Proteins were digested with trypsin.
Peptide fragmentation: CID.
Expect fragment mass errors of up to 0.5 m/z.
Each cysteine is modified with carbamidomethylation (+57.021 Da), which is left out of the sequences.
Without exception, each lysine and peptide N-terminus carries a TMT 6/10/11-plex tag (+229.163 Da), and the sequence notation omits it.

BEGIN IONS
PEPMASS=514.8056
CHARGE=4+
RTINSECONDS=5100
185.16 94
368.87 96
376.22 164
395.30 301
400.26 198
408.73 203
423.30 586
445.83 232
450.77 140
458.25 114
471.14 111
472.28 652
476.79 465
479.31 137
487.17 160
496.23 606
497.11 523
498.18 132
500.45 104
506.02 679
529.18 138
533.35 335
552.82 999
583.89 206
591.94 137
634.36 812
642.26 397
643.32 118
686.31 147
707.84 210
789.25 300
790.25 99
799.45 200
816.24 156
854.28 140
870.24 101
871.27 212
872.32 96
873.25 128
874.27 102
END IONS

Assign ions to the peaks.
[(376.22, "y1 +K"), (445.83, "y5^2"), (496.23, "y6^2 +T"), (552.82, "y7^2 +I"), (634.36, "y8^2 +Y"), (423.30, "y8^3"), (707.84, "y9^2 +F"), (472.28, "y9^3"), (529.18, "b3 +EGI"), (642.26, "b4 +L"), (789.25, "b5 +F"), (395.30, "b5^2"), (476.79, "b6^2 +Y"), (533.35, "b7^2 +I"), (583.89, "b8^2 +T"), (643.32, "b4 isotope"), (790.25, "b5 isotope")]

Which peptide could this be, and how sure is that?
EGILFYITPNFRK (high)

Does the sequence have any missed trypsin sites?
The peptide has 1, after R12.

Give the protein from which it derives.
Sodium- and chloride-dependent GABA transporter 1 (Slc6a1, P31648), residues 266 to 278.

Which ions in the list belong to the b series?
b3, b4, b5, b6, b7 and b8.

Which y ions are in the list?
y1, y5, y6, y7, y8 and y9.